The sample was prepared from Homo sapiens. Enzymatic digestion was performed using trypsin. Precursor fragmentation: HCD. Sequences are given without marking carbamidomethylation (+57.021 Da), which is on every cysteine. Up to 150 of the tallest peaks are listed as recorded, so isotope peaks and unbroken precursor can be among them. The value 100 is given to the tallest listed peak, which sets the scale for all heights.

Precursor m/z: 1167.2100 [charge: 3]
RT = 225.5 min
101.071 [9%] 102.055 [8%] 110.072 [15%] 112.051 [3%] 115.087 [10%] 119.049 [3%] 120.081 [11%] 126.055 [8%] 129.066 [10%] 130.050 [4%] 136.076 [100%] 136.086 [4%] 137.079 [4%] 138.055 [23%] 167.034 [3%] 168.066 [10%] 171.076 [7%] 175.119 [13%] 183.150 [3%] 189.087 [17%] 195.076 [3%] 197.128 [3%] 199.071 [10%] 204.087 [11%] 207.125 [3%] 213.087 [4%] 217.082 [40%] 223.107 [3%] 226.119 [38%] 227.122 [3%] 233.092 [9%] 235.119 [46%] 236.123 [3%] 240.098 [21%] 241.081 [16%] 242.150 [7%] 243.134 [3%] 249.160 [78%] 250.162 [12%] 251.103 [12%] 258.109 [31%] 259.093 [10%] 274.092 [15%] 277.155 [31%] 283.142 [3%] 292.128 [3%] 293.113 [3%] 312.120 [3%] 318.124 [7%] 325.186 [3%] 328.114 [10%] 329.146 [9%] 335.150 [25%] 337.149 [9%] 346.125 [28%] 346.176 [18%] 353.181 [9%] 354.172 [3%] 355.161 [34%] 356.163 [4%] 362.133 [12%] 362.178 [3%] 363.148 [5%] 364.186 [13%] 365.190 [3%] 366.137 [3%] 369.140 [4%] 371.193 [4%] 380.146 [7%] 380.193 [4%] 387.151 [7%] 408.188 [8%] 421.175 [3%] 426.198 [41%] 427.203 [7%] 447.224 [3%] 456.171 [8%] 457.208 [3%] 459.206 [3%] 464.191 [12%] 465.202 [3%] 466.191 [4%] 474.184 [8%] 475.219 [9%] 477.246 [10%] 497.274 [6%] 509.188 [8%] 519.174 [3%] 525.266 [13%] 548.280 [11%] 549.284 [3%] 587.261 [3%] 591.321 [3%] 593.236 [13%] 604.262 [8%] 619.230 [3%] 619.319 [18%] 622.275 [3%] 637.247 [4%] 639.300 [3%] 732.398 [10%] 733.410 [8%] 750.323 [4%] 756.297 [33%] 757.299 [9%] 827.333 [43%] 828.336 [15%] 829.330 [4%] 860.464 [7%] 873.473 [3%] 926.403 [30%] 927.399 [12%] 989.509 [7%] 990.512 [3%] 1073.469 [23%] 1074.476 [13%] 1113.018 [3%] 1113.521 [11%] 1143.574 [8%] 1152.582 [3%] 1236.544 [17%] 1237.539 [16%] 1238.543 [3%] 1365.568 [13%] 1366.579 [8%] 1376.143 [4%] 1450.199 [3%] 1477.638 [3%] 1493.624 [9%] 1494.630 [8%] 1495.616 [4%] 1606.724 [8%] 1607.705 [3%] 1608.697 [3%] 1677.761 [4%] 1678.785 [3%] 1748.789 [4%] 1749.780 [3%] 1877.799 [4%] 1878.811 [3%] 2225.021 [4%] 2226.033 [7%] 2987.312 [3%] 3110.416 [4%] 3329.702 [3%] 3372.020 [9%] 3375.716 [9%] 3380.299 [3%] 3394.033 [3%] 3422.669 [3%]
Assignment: LYSEEQPQEAVPHLEAALQEYFVAYEECR picked at isotope +1, probability 90%
Modified residues: only the fixed ones
Calculated monoisotopic mass: 3497.6086 Da
Intensity explained: 79%
Bond coverage: 19 of 28
Protein: Prolyl 3-hydroxylase 1 (P3H1, Q32P28)
Position in protein: 215-243
Peak annotations: y1 (175.119), y2 (335.150), y3 (464.191), y4 (593.236), y5 (756.297), y6 (827.333), y7 (926.403), y8 (1073.469), y9 (1236.544), y10 (1365.568), y11 (1493.624), y12 (1606.724), y13 (1677.761), y14 (1748.789), y18 (2225.021), y18^2 (1113.018), b2 (277.155), b3 (364.186), b5 (622.275), b6 (750.323), y2-17 (318.124), b3-18 (346.176), b4-18 (475.219), b5-18 (604.262), a2 (249.160), int(SE-28) (189.087), int(VP) (197.128), int(SE-18) (199.071), int(PH-28) (207.125), int(SE) (217.082), int(YS-28) (223.107), int(QP) (226.119), int(YS-18) (233.092), int(PH) (235.119), int(EQ-18) (240.098), int(EE-18) (241.081), int(LQ) (242.150), int(LE) (243.134), int(YS) (251.103), int(EQ) (258.109), int(EE) (259.093), int(EY) (293.113), int(SEE-18) (328.114), int(QEA) (329.146), int(EQP-18) (337.149), int(SEE) (346.125), int(LQE-18) (353.181), int(EQP) (355.161), int(YSE-18) (362.133), int(EEQ-18) (369.140), int(LQE) (371.193), int(YSE) (380.146), int(HLE) (380.193), int(EEQ) (387.151), int(PQEA) (426.198), int(SEEQ) (474.184), int(PHLE) (477.246), int(YSEE) (509.188), int(PQEAV) (525.266), int(PHLEA) (548.280), int(PHLEAA) (619.319), Q immonium (101.071), E immonium (102.055), H immonium (110.072), F immonium (120.081), Y immonium (136.076), Y immonium M+1 (137.079), int(QP) M+1 (227.122), int(PH) M+1 (236.123), a2 M+1 (250.162), int(EQP) M+1 (356.163), b3 M+1 (365.190), int(PQEA) M+1 (427.203), int(PHLEA) M+1 (549.284), y5 M+1 (757.299), y6 M+1 (828.336), y7 M+1 (927.399), y8 M+1 (1074.476), y18^2 M+1 (1113.521), y9 M+1 (1237.539), y9 M+2 (1238.543), y10 M+1 (1366.579), y11 M+1 (1494.630), y14 M+1 (1749.780), y18 M+1 (2226.033)